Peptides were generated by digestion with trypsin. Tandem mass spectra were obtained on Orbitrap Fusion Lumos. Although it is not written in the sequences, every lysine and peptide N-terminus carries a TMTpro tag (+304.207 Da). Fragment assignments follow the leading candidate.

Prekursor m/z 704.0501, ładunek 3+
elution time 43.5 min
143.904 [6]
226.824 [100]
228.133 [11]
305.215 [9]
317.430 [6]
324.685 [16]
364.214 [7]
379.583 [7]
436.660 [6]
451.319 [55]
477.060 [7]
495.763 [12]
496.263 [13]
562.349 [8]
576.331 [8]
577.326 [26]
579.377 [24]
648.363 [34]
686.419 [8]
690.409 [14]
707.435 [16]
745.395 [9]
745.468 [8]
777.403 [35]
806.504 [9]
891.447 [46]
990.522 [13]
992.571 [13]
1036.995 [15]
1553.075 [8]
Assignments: 228.133 = int VQ; 305.215 = intact tag; 451.319 = y1; 562.349 = y2-NH3; 577.326 = b4; 579.377 = y2; 648.363 = b5; 690.409 = y3-NH3; 707.435 = y3; 777.403 = b6; 806.504 = y4; 891.447 = b7; 990.522 = b8; 992.571 = y6
Potential peptides:
#1 GASGAENVQGEVQQK, almost certain
Modified residues: only the fixed ones | Calculated monoisotopic mass: 2109.1311 Da | Explained intensity: 57% | Neutral mass: 2109.128 Da | Specificity: one end was not made by the enzyme